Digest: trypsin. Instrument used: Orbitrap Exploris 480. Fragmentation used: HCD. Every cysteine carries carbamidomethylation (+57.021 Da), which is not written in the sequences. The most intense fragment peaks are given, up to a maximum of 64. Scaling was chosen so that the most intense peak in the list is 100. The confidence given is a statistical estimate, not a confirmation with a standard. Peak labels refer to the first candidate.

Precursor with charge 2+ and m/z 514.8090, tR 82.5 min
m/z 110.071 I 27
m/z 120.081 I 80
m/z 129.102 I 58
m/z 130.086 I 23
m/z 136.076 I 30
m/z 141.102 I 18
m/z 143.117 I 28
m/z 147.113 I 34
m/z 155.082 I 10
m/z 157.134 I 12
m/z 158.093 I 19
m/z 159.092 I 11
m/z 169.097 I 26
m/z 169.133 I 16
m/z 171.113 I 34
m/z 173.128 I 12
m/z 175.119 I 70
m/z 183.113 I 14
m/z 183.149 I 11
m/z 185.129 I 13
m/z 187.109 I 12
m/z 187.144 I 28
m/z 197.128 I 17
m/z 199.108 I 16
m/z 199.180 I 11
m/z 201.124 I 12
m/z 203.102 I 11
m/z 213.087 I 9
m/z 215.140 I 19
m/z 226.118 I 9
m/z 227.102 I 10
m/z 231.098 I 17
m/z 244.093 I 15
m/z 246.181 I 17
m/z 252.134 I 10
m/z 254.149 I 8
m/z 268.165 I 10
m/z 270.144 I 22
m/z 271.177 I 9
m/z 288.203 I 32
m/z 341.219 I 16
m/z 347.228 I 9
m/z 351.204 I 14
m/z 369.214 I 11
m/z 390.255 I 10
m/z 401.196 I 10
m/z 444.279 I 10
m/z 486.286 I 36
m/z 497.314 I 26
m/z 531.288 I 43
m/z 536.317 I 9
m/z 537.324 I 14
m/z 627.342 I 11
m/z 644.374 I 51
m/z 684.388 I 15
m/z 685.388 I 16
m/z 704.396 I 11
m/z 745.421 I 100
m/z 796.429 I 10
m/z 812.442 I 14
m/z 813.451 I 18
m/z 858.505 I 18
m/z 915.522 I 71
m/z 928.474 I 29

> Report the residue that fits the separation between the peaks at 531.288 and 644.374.
The residue matching the gap of 113.086 is leucine or isoleucine (L/I), residue mass 113.084.

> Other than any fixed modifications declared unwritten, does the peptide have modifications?
No reportable modification.

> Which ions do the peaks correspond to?
175.119 y1, 288.203 y2, 531.288 y4, 644.374 y5, 745.421 y6, 858.505 y7, 915.522 y8, 171.113 b2, 158.093 y1-NH3, 271.177 y2-NH3, 627.342 y5-NH3, 143.117 a2

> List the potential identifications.
1. LGLTLNEIR (99%)

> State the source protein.
Transcriptional regulator, MerR-family (Rmet_0102, Q1LS88), residues 66 to 74.

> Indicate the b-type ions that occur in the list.
b2.

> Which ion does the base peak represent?
Peak at m/z 745.421, assigned y6: the last 6 residues (TLNEIR), charge 1+.